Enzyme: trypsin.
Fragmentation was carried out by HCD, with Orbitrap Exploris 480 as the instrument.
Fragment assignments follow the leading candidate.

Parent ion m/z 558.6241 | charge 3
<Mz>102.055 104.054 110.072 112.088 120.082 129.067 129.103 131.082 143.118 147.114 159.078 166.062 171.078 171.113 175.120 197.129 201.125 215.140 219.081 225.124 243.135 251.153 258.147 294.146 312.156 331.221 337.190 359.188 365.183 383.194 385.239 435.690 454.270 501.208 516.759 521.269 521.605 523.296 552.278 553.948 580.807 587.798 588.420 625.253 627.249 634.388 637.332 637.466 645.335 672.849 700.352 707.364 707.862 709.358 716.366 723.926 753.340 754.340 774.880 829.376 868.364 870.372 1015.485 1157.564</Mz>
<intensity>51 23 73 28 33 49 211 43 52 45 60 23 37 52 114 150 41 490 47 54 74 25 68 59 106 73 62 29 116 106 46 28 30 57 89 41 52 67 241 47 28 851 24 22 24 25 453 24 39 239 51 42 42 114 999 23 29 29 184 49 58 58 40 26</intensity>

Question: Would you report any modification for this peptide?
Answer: No, none.

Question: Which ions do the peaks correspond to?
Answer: y1 at 175.120 | y2 at 331.221 | y5^2 at 359.188 | y8^2 at 516.759 | y9^2 at 552.278 | y10^2 at 587.798 | y11^2 at 637.332 | y12^2 at 672.849 | y13^2 at 716.366 | b2 at 243.135 | y6-17 at 829.376 | y8-17 at 1015.485 | y10-17 at 1157.564 | y13-18^2 at 707.364 | b2-18 at 225.124 | b3-18 at 312.156 | b4-18 at 383.194 | a1 at 102.055 | a2 at 215.140 | int(SA-28) at 131.082 | int(AV-28) at 143.118 | int(SA) at 159.078 | int(AV) at 171.113 | int(IS) at 201.125 | int(SAV) at 258.147 | immonium R-17 at 112.088 | y13-18^2 13C at 707.862

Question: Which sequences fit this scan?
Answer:
* EISAVAASVEEQERR (prob. 99%)

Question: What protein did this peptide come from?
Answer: Methyl-accepting chemotaxis protein (C3Y92_00515, A0A4P6HF73, Solidesulfovibrio carbinolicus), residues 419 to 433.

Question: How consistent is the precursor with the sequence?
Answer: With a calculated m/z of 558.6200, the error comes to +7.4 ppm.